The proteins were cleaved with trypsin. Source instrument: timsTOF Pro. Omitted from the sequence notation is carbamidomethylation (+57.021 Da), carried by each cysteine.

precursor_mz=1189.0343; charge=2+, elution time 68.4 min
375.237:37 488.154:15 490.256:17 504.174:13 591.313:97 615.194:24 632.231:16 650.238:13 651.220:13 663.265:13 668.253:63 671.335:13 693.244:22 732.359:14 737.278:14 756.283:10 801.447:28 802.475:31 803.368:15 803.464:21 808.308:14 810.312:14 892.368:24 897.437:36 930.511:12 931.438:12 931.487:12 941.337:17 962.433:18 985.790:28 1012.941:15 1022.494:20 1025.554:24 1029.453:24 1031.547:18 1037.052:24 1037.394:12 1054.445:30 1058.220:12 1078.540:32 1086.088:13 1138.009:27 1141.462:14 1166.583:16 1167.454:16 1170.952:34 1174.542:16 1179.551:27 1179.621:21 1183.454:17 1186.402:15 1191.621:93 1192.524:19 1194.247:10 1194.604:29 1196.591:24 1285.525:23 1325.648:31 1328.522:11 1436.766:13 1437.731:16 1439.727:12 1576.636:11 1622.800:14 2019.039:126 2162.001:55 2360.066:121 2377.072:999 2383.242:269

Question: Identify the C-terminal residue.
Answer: R (arginine).

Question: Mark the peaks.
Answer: 375.237 [y(3)] | 490.256 [y(4)] | 591.313 [y(5)] | 801.447 [y(7)] | 1031.547 [y(9)] | 1194.604 [y(10)] | 1622.800 [y(14)] | 2162.001 [y(19)] | 668.253 [b(6)] | 941.337 [b(9)] | 1054.445 [b(10)] | 1183.454 [b(11)] | 1576.636 [b(14)] | 1029.453 [y(18)-NH3^2] | 488.154 [b(5)-NH3] | 650.238 [b(6)-H2O] | 651.220 [b(6)-NH3] | 737.278 [b(7)-H2O] | 808.308 [b(8)-H2O] | 1037.394 [b(10)-NH3] | 1328.522 [b(12)-H2O] | 2377.072 [parent]

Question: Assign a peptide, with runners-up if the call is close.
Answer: NTSDSYSADIEYTEPITDSLR
ID confidence: 99%

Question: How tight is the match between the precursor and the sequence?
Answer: The theoretical value, m/z 1189.0375, yields a relative error of -2.7 ppm.